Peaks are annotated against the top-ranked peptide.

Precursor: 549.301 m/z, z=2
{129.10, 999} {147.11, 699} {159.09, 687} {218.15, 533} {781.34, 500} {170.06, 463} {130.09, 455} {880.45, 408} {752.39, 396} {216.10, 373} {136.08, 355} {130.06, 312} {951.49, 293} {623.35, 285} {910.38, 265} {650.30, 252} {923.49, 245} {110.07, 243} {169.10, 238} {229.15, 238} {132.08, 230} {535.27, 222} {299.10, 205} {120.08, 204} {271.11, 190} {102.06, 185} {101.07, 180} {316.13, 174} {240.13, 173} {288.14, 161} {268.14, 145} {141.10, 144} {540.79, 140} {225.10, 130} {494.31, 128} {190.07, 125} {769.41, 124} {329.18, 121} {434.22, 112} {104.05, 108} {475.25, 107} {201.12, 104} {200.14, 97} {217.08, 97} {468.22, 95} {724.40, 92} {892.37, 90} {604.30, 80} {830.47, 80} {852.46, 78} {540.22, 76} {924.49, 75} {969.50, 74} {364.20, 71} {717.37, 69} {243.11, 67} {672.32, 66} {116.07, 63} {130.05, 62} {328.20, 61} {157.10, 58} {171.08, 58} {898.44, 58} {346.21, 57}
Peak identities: Q immonium at 101.07 | E immonium at 102.06 | y1-H2O+ at 129.10 | y1-NH3+ at 130.09 | y1+ at 147.11 | y2-H2O+ at 200.14 | y2-NH3+ at 201.12 | y2+ at 218.15 | b2+ at 268.14 | y3-H2O+ at 328.20 | y3-NH3+ at 329.18 | y3+ at 346.21 | b3-NH3+ at 364.20 | y4+ at 475.25 | b4+ at 494.31 | p-NH3++ at 540.79 | y5+ at 604.30 | b5+ at 623.35 | a6+ at 724.40 | b6+ at 752.39 | a7+ at 852.46 | b7+ at 880.45 | a8+ at 923.49 | b8+ at 951.49
Best candidate: [Gln->pyro-Glu]-QRLLEEQAK
Confidence in the match: 99%
Molecular formula: C47H80N14O16
Bonds covered: 6 of 8
Observed mass: 1096.587 Da
Order not shown by the fragments: Q1-R2
Likely co-fragmented peptide: WEMDTSEAK [z=2] - b2+ at 316.13 | y4+ at 434.22 | y5+ at 535.27 | y6+ at 650.30 | y7+ at 781.34 | y8+ at 910.38

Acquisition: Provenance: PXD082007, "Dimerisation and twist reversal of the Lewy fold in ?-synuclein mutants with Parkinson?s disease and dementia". Organism: Homo sapiens. The sample: material: brain; extract: sarkosyl-insoluble fraction; method: label-free LC-MS/MS, Q Exactive Plus. Proteolytic enzyme: trypsin. For these spectra the fragmentation method was HCD.